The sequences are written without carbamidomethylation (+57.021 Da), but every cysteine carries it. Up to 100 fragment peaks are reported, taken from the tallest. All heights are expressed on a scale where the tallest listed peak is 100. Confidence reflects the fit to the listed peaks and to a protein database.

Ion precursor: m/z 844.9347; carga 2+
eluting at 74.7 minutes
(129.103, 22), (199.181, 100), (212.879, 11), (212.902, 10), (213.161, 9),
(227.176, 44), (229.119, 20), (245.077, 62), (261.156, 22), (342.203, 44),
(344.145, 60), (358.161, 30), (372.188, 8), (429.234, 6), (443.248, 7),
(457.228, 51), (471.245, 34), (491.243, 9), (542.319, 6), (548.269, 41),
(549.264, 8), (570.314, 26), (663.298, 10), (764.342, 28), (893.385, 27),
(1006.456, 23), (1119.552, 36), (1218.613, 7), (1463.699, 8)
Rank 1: IIDEVLIETDGTENK [0.99]
Elemental formula: C72H121N17O29 | Calculated monoisotopic mass: 1687.8516 Da | Precursor error: +1.9 ppm | Bonds covered: 10 of 14 | Precursor neutral mass: 1687.855 Da | Order not fixed by the main ion series: T12-E13, N14-K15
Annotation:
ion	m/z
a2	199.18
int DE	245.08
int DEV	344.15
int IDEV	457.23
b3	342.20
b2	227.18
y5	548.27
y10	1119.55
b4	471.25
int IDE	358.16
y7	764.34
y8	893.39
b5	570.31
y2	261.16
y1-H2O	129.10
int ID	229.12
y6	663.30
y4	491.24
int VL	213.16
y3-H2O	372.19
a4	443.25
y11	1218.61
a5	542.32

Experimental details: Species sampled: Microbacterium sp. LEw-1055. Recorded for this sample: strain: Viu22. Digested with trypsin. Acquisition was done on Q Exactive HF.